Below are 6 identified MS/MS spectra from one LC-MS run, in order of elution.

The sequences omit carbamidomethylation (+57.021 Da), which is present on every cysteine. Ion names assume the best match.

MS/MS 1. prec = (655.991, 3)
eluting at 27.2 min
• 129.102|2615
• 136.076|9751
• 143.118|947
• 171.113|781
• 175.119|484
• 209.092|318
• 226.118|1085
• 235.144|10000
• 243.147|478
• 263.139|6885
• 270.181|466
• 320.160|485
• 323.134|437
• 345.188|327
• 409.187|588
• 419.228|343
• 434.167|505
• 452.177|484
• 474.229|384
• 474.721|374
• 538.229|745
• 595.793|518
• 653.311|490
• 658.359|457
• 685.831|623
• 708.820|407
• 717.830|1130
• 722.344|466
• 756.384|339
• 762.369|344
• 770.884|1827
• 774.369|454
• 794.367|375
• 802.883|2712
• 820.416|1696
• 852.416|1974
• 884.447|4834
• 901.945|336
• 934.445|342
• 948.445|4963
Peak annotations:
175.119: y1
409.187: y3
538.229: y4
722.344: y6
948.445: y8
474.721: y8^2+
595.793: y10^2+
653.311: y11^2+
717.830: y12^2+
774.369: y13^2+
802.883: y14^2+
852.416: y15^2+
263.139: b2
419.228: b4
345.188: y3-CH4SO
474.229: y4-CH4SO
884.447: y8-CH4SO
685.831: y12-CH4SO^2+
708.820: y12-H2O^2+
794.367: y14-NH3^2+
820.416: y15-CH4SO^2+
770.884: b14-NH3^2+
235.144: a2
143.118: internal GI-CO
171.113: internal GI
243.147: internal NK
270.181: internal VGI
320.160: internal YVG
136.076: imm. Y
Proposed sequence: VYVGIEDNKPEAIESM[+15.9949]R
Match confidence: high

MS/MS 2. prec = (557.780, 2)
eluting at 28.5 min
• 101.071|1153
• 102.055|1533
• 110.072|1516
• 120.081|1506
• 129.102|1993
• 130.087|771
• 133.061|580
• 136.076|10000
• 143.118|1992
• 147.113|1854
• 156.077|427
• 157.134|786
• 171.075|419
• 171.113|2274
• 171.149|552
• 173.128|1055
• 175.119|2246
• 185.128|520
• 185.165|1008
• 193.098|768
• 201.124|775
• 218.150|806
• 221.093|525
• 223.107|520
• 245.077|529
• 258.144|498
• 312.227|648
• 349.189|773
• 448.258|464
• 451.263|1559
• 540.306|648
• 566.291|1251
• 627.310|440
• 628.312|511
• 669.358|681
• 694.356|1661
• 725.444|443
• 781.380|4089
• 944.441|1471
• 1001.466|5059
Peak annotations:
175.119: y1
451.263: y3
566.291: y4
694.356: y5
781.380: y6
944.441: y7
1001.466: y8
171.113: b2
143.118: a2
193.098: internal GY-CO
221.093: internal GY
101.071: imm. Q
136.076: imm. Y
Proposed sequence: IGYSQDYLR
Match confidence: high

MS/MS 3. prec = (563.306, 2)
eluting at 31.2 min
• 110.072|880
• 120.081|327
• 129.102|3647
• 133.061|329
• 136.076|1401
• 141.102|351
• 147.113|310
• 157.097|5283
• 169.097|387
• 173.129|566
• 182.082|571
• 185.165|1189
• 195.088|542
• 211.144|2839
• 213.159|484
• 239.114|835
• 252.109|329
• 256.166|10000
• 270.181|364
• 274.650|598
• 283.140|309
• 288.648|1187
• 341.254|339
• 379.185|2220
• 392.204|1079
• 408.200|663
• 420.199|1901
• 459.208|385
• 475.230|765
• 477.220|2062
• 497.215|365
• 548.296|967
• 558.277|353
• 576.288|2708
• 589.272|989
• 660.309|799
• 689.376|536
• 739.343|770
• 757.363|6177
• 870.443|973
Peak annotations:
182.082: y1
475.230: y4
589.272: y6
660.309: y7
757.363: y8
379.185: y8^2+
870.443: y9
157.097: b2
256.166: b3
129.102: a2
141.102: internal PA-CO
169.097: internal PA
185.165: internal VL-CO
195.088: internal GH
211.144: internal LP
213.159: internal VL
252.109: internal GGH
283.140: internal PAGG
420.199: internal PAGGH
477.220: internal PAGGHG
110.072: imm. H
136.076: imm. Y
Proposed sequence: GVVLPAGGHGVY
Match confidence: high

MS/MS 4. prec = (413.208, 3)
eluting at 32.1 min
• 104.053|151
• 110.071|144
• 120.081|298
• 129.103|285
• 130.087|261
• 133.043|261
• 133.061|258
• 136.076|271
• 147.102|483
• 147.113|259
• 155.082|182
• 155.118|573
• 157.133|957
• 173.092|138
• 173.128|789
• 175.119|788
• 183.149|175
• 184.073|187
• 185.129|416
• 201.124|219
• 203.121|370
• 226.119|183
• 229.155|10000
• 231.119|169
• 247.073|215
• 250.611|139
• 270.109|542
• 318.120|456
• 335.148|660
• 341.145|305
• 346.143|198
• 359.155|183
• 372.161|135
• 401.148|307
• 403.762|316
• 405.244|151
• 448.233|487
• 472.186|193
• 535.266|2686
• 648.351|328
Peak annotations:
175.119: y1
335.148: y2
448.233: y3
535.266: y4
648.351: y5
231.119: b2
346.143: b3
318.120: y2-NH3
203.121: a2
359.155: internal DATA
104.053: imm. M
133.043: imm. C(cam)
Proposed sequence: VMDATAISLCR isolated at M+1
Match confidence: high

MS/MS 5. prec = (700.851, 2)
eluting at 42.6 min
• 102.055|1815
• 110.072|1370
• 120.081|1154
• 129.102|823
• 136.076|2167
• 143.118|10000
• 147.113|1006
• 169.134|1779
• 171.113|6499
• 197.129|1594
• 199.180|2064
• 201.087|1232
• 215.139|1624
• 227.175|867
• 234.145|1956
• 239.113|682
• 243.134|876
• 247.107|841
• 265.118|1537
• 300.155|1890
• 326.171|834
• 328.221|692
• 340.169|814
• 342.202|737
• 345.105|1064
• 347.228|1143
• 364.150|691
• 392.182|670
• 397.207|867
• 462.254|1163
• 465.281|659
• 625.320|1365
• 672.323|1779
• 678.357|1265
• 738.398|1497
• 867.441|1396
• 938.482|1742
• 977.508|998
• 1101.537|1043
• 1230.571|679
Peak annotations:
147.113: y1
234.145: y2
347.228: y3
462.254: y4
625.320: y5
738.398: y6
867.441: y7
938.482: y8
1101.537: y9
171.113: b2
300.155: b3
129.102: y1-H2O
143.118: a2
201.087: internal AE
215.139: internal IE-CO
243.134: internal IE
364.150: internal EYA
392.182: internal LYD
102.055: imm. E
136.076: imm. Y
Proposed sequence: GIEYAELYDISK
Match confidence: high

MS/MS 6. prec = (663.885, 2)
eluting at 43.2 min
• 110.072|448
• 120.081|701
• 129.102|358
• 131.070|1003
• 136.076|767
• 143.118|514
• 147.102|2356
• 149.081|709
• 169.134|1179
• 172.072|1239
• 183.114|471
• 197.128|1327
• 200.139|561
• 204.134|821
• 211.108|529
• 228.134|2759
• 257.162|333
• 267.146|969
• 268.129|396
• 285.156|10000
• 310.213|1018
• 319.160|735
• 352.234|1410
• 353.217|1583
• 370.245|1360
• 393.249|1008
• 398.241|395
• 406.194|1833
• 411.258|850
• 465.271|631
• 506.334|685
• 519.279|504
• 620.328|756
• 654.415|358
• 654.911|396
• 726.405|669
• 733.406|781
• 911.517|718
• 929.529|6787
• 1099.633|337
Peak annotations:
204.134: y2
319.160: y3
406.194: y4
519.279: y5
620.328: y6
733.406: y7
929.529: y9
465.271: y9^2+
1099.633: y11
228.134: b2
285.156: b3
398.241: b4
129.102: y1-H2O
911.517: y9-H2O
211.108: b2-NH3
267.146: b3-H2O
268.129: b3-NH3
200.139: a2
257.162: a3
370.245: a4
169.134: internal PV-CO
172.072: internal NG
197.128: internal PV
310.213: internal IPV
411.258: internal PVLT
Proposed sequence: INGIPVLTISN[+0.9840]GK
Match confidence: high

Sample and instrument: Cleaved with trypsin. How were the spectra acquired? On Q Exactive HF, using HCD.